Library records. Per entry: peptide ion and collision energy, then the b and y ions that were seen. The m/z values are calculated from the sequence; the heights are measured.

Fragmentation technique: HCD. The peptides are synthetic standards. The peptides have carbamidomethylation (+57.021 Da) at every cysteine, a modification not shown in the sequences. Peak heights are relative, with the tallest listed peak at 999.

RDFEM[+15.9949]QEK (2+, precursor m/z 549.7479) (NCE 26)
147.113	999	y(1)
272.135	128	b(2)
276.155	224	y(2)
548.246	358	b(4)
695.282	335	b(5)
823.340	400	b(6)
942.387	178	y(7)
952.383	647	b(7)

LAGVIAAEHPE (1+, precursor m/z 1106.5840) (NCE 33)
185.128	138	b(2)
242.150	343	b(3)
245.113	999	y(2)
341.218	865	b(4)
382.172	890	y(3)
454.302	224	b(5)
511.215	182	y(4)
525.340	310	b(6)
582.252	266	y(5)
596.377	242	b(7)
653.289	257	y(6)
725.419	338	b(8)
766.373	110	y(7)
862.478	869	b(9)
922.463	64	y(9)
959.531	42	b(10)
993.500	36	y(10)

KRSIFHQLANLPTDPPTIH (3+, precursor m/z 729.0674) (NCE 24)
156.077	858	y(1)
269.161	30	y(2)
285.203	12	b(2)
372.235	14	b(3)
385.227	24	b(6)++
439.224	121	y(8)++
449.256	139	b(7)++
467.261	17	y(4)
495.766	24	y(9)++
505.798	167	b(8)++
541.317	237	b(9)++
564.314	912	y(5)
598.338	302	b(10)++
632.388	85	b(5)
654.880	999	b(11)++
679.341	24	y(6)
703.407	45	b(12)++
708.878	22	y(13)++
753.931	16	b(13)++
769.447	63	b(6)
780.389	20	y(7)
811.444	940	b(14)++
877.441	395	y(8)
959.021	26	b(17)++
990.525	34	y(9)
1015.563	91	b(18)++
1104.568	39	y(10)
1175.605	34	y(11)
1288.690	15	y(12)
1308.754	25	b(11)

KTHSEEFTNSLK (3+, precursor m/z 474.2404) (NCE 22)
147.113	343	y(1)
184.108	16	b(3)++
227.624	78	b(4)++
230.150	26	b(2)
260.197	64	y(2)
281.663	132	y(5)++
292.145	576	b(5)++
347.229	112	y(3)
355.198	428	y(6)++
356.667	874	b(6)++
367.209	219	b(3)
419.719	59	y(7)++
430.201	684	b(7)++
454.241	75	b(4)
461.272	417	y(4)
480.725	225	b(8)++
484.240	40	y(8)++
527.756	154	y(9)++
537.746	83	b(9)++
562.320	999	y(5)
581.262	270	b(10)++
583.283	72	b(5)
596.286	70	y(10)++
637.804	153	b(11)++
646.810	337	y(11)++
709.388	659	y(6)
712.326	169	b(6)
838.430	391	y(7)
859.394	46	b(7)
960.442	10	b(8)
967.473	39	y(8)
1054.505	22	y(9)
1161.517	15	b(10)

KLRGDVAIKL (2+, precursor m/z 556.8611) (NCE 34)
132.102	39	y(1)
242.186	143	b(2)
260.197	723	y(2)
285.672	18	b(5)++
335.206	23	b(6)++
370.724	267	b(7)++
373.281	40	y(3)
398.287	34	b(3)
427.266	156	b(8)++
436.272	6	y(8)++
444.318	14	y(4)
455.309	6	b(4)
491.314	137	b(9)++
543.386	30	y(5)
570.336	215	b(5)
669.404	103	b(6)
740.441	848	b(7)
853.525	999	b(8)
871.536	26	y(8)
981.620	15	b(9)

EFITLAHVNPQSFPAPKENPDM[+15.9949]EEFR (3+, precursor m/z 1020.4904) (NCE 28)
175.119	103	y(1)
226.119	100	y(3)++
277.118	578	b(2)
322.187	375	y(2)
390.202	279	b(3)
451.230	77	y(3)
491.250	295	b(4)
580.273	38	y(4)
604.334	149	b(5)
625.830	115	b(11)++
669.346	124	b(12)++
675.371	175	b(6)
704.314	999	y(11)++
727.308	294	y(5)
742.880	42	b(13)++
788.359	692	y(13)++
812.430	362	b(7)
861.893	140	y(14)++
905.409	85	y(15)++
911.499	347	b(8)
939.388	247	y(7)
969.439	49	y(16)++
1004.020	97	b(18)++
1017.965	636	y(17)++
1025.542	540	b(9)
1053.431	214	y(8)
1061.042	79	b(19)++
1074.986	627	y(18)++
1124.521	464	y(19)++
1167.082	110	b(21)++
1182.473	172	y(9)
1193.050	710	y(20)++
1228.569	633	y(21)++
1250.653	101	b(11)
1285.111	167	y(22)++
1335.635	220	y(23)++
1337.685	152	b(12)
1392.177	60	y(24)++
1407.621	363	y(11)
1478.658	89	y(12)
1484.753	221	b(13)
1575.711	406	y(13)
1652.843	158	b(15)

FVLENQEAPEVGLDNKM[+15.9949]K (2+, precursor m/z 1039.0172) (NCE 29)
247.144	376	b(2)
294.148	124	y(2)
360.228	173	b(3)
489.271	120	b(4)
536.286	282	y(4)
603.314	107	b(5)
651.313	107	y(5)
731.372	120	b(6)
764.397	74	y(6)
794.885	128	y(14)++
821.419	333	y(7)
859.407	80	y(15)++
860.415	128	b(7)
915.949	240	y(16)++
920.487	178	y(8)
931.452	182	b(8)
965.964	55	b(17)++
1146.582	999	y(10)
1157.547	58	b(10)
1217.620	390	y(11)
1346.662	250	y(12)
1474.721	82	y(13)
1588.764	72	y(14)
1717.806	54	y(15)